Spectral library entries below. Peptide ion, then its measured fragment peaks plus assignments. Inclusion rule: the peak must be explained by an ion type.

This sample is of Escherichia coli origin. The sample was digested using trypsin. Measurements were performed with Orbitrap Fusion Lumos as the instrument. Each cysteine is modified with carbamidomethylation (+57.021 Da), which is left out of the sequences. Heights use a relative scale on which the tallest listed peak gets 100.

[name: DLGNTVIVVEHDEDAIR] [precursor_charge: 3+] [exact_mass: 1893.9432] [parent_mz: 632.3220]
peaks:
172.072,7 [int GN] 175.119,12 [y1]
185.165,7 [int VI-28] 201.123,100 [a2]
213.160,8 [int VI] 229.118,19 [b2]
255.109,9 [int GNT-18] 273.120,10 [int GNT]
314.207,4 [int TVI] 359.240,13 [y3]
372.188,7 [int GNTV] 428.202,5 [y7(2+)]
474.267,5 [y4] 492.724,4 [y8(2+)]
542.258,11 [y9(2+)] 591.792,13 [y10(2+)]
603.310,6 [y5] 648.334,17 [y11(2+)]
697.868,6 [y12(2+)] 698.370,6 [y12(2+) M+1]
718.337,9 [y6] 748.391,7 [y13(2+)]
805.413,5 [y14(2+)] 825.415,6 [y15-17(2+)]
833.925,17 [y15(2+)] 855.396,21 [y7]
984.440,25 [y8] 1083.506,31 [y9]
1182.576,31 [y10] 1295.660,19 [y11]
//
Estimated confidence: confident

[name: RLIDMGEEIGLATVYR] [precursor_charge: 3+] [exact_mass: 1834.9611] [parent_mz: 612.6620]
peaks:
171.113,3 [int IG] 175.119,10 [y1]
187.071,6 [int GE] 241.082,3 [int EE-18]
242.150,2 [int GLA] 259.092,3 [int EE]
298.103,2 [int GEE-18] 316.114,3 [int GEE]
321.155,6 [y2-17] 338.182,9 [y2]
352.708,2 [y6-18(2+)] 383.276,6 [b3]
408.208,2 [b7(2+)] 437.251,9 [y3]
472.729,5 [b8(2+)] 498.303,20 [b4]
538.298,37 [y4] 557.782,2 [b10(2+)]
591.325,5 [y5-18] 609.335,61 [y5]
629.344,16 [b5] 686.366,19 [b6]
704.410,2 [y6-18] 722.420,23 [y6]
761.430,9 [y7-18] 779.440,95 [y7]
787.413,5 [a7] 815.408,42 [b7]
874.513,2 [y8-18] 892.525,16 [y8]
916.455,16 [a8] 926.440,3 [b8-18]
944.451,100 [b8] 1021.566,5 [y9]
1029.540,3 [a9] 1057.535,7 [b9]
1086.558,3 [a10] 1114.555,38 [b10]
//
Estimated confidence: confident

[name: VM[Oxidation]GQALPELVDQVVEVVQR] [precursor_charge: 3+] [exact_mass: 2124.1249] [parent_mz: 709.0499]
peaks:
175.119,12 [y1] 183.113,3 [b2-64]
199.108,4 [int PE-28] 201.123,4 [int VE-28]
211.144,3 [int LP] 215.102,3 [int VD]
227.102,17 [int PE] 229.118,5 [int VE]
244.092,11 [int DQ] 247.111,4 [b2]
257.124,3 [int GQA] 286.151,5 [y2-17]
303.177,9 [y2] 328.186,6 [int LVD]
333.123,6 [int M[Oxidation]GQ] 340.186,14 [int LPE]
343.161,8 [int VDQ] 402.245,15 [y3]
404.160,5 [int M[Oxidation]GQA] 432.192,5 [b4]
439.255,6 [int PELV] 469.774,3 [y8-18(2+)]
501.314,23 [y4] 503.228,9 [b5]
552.314,14 [b6-64] 554.282,12 [int PELVD]
588.317,7 [a6] 599.286,6 [b6-17]
616.312,44 [b6] 630.357,43 [y5]
682.341,15 [int PELVDQ] 729.425,100 [y6]
828.493,34 [y7] 842.408,25 [b8]
939.526,6 [y8-17] 955.491,17 [b9]
956.553,16 [y8] 1054.556,11 [b10]
1071.578,43 [y9] 1170.649,10 [y10]
1283.728,4 [y11] 1297.642,4 [b12]
1509.830,3 [y13]
//
Estimated confidence: confident

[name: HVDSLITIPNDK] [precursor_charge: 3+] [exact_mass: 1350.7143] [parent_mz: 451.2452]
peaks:
129.102,14 [y1-18] 130.086,4 [y1-17]
147.113,6 [y1] 187.144,13 [int IT-28]
197.128,4 [int IT-18] 209.139,12 [a2]
212.103,9 [int PN] 215.139,4 [int IT]
237.120,5 [y4(2+)] 237.134,18 [b2]
244.129,2 [y2-18] 262.140,15 [y2]
327.130,16 [int PND] 334.151,6 [b3-18]
352.161,8 [b3] 359.156,6 [y3-17]
374.703,2 [b7-18(2+)] 376.183,12 [y3]
383.708,3 [b7(2+)] 421.183,9 [b4-18]
439.194,17 [b4] 455.225,4 [y4-18]
456.209,6 [y4-17] 473.236,100 [y4]
524.283,10 [a5] 534.268,31 [b5-18]
552.278,30 [b5] 586.320,7 [y5]
637.366,2 [a6] 665.361,8 [b6]
687.367,13 [y6] 748.399,12 [b7-18]
766.411,2 [b7]
//
Estimated confidence: confident

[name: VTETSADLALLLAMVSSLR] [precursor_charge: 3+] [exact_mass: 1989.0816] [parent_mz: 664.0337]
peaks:
173.128,20 [a2] 175.119,22 [y1]
201.123,20 [b2] 462.267,39 [y4]
561.335,47 [y5] 692.375,77 [y6]
763.413,100 [y7] 876.497,71 [y8]
888.433,27 [b9] 1001.514,24 [b10]
//
Estimated confidence: confident